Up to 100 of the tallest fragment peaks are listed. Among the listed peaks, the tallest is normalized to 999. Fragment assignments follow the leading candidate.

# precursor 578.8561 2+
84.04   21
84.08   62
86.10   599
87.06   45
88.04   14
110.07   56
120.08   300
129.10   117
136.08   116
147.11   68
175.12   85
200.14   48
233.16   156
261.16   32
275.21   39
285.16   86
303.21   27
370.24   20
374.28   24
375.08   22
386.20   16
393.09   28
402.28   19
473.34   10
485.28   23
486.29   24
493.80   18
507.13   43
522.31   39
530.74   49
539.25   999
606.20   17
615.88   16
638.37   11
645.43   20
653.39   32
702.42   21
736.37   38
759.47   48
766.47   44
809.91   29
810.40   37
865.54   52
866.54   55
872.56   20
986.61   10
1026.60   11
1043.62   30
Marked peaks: 84.08 imm. K-NH3, 86.10 imm. L/I, 87.06 imm. N, 129.10 y1-H2O, 147.11 y1, 275.21 y2, 285.16 b3, 374.28 y3, 386.20 NTAV internal, 473.34 y4, 493.80 y9²⁺, 522.31 y10²⁺, 645.43 y6, 759.47 y7, 872.56 y8, 986.61 y9, 1026.60 y10-NH3, 1043.62 y10
Leading candidate: IGNLNTAVVKK
How sure: 0.99
Runners-up: n/a
Modified residues: none; Formula: C51H93N15O15; Precursor mass error: +0.1 ppm; Explained intensity: 34%; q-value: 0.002; Protein match: RNA-binding protein Raly (Raly, Q64012); Residues: 25-35; Specificity: one end was not made by the enzyme; Order not shown by the fragments: T6-A7

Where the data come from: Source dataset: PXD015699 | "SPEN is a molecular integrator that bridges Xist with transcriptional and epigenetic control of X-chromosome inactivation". Source organism: Mus musculus. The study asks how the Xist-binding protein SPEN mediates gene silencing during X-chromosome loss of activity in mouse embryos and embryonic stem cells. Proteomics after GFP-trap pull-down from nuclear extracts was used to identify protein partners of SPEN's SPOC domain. The sample: material: nuclear extract; extract: GFP-trap immunoprecipitate. The proteins underwent trypsin digestion. For these measurements the instrument was Q Exactive HF-X and fragmentation was done by HCD.